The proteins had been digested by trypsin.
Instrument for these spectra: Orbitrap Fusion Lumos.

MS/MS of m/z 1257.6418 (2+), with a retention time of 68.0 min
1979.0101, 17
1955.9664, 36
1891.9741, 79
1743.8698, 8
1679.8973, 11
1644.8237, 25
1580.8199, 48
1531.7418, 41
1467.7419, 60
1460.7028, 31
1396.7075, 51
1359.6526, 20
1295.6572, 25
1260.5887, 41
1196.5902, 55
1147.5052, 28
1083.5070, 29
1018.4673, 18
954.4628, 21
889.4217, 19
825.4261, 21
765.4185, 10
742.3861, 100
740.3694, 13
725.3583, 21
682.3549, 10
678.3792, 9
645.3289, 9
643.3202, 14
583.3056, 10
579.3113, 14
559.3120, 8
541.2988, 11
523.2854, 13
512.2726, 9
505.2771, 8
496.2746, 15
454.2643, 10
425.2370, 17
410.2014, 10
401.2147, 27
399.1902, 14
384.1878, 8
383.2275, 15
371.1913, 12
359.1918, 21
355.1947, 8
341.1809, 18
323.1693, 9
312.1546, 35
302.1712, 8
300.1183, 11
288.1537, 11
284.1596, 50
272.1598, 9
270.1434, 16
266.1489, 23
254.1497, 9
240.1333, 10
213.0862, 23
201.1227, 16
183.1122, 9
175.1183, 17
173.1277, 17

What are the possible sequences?
LSTVASPDVLATVLEEM[+15.9949]PPFPER, 0.99

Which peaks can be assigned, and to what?
m/z 175.1183: y_1
m/z 401.2147: y_3
m/z 645.3289: y_5
m/z 742.3861: y_6
m/z 889.4217: y_7
m/z 1018.4673: y_8
m/z 1147.5052: y_9
m/z 1260.5887: y_10
m/z 1359.6526: y_11
m/z 1460.7028: y_12
m/z 1531.7418: y_13
m/z 1644.8237: y_14
m/z 1955.9664: y_17
m/z 201.1227: b_2
m/z 302.1712: b_3
m/z 559.3120: b_6
m/z 384.1878: y_3-17
m/z 725.3583: y_6-17
m/z 825.4261: y_7-64
m/z 954.4628: y_8-64
m/z 1083.5070: y_9-64
m/z 1196.5902: y_10-64
m/z 1295.6572: y_11-64
m/z 1396.7075: y_12-64
m/z 1467.7419: y_13-64
m/z 1580.8199: y_14-64
m/z 1679.8973: y_15-64
m/z 1891.9741: y_17-64
m/z 1979.0101: y_18-64
m/z 183.1122: b_2-18
m/z 284.1596: b_3-18
m/z 383.2275: b_4-18
m/z 454.2643: b_5-18
m/z 541.2988: b_6-18
m/z 173.1277: a_2
m/z 213.0862: internal PD
m/z 254.1497: internal TVA-18
m/z 270.1434: internal STV-18
m/z 272.1598: internal TVA
m/z 288.1537: internal STV
m/z 300.1183: internal SPD
m/z 312.1546: internal PDV
m/z 355.1947: internal VASP
m/z 359.1918: internal STVA
m/z 425.2370: internal PDVL
m/z 496.2746: internal PDVLA

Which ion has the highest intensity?
m/z 742.3861 corresponds to y_6, i.e. the last 6 residues (PPFPER), charge 1+.

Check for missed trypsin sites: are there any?
No site was missed.

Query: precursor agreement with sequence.
Error in ppm: -1.3 (calculated m/z 1257.6434).

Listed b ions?
b2, b3 and b6.